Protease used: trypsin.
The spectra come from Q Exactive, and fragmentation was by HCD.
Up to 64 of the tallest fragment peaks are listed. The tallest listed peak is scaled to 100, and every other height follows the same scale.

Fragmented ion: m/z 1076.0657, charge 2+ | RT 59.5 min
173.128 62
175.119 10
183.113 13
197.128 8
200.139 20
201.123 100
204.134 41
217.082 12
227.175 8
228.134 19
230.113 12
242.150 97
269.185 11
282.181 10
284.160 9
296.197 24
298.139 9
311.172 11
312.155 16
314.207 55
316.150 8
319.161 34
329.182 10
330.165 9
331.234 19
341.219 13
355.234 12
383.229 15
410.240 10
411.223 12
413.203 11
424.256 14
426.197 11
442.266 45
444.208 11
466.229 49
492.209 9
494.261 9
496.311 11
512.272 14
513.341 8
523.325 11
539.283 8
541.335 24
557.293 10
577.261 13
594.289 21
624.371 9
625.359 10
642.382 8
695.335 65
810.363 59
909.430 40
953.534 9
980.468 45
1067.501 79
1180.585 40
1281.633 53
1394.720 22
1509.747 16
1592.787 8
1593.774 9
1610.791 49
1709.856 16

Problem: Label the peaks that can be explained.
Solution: 173.13 is a_2, 183.11 is b_2-H2O, 200.14 is int QV-CO, 201.12 is b_2, 204.13 is y_2, 217.08 is int TD, 227.18 is int LL, 228.13 is int QV, 230.11 is int TQ, 242.15 is int LQ, 296.20 is b_3-H2O, 298.14 is int VTD-H2O, 311.17 is int QVT-H2O, 312.16 is int TDL-H2O, 314.21 is b_3, 316.15 is int VTD, 319.16 is y_3, 329.18 is int QVT, 330.17 is int TDL, 341.22 is int LQV, 355.23 is int LLQ, 424.26 is b_4-H2O, 442.27 is b_4, 444.21 is int QVTD, 466.23 is y_4, 492.21 is int DTQF, 513.34 is a_5, 523.33 is b_5-H2O, 541.34 is b_5, 577.26 is y_5-NH3, 594.29 is y_5, 624.37 is b_6-H2O, 625.36 is b_6-NH3, 642.38 is b_6, 695.34 is y_6, 810.36 is y_7, 909.43 is y_8, 953.53 is b_9-H2O, 980.47 is y_9, 1067.50 is y_10, 1180.59 is y_11, 1281.63 is y_12, 1394.72 is y_13, 1509.75 is y_14, 1592.79 is y_15-H2O, 1593.77 is y_15-NH3, 1610.79 is y_15, 1709.86 is y_16

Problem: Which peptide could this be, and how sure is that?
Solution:
  SLLQVTDLTLSAVDTQFDGK, probability 0.99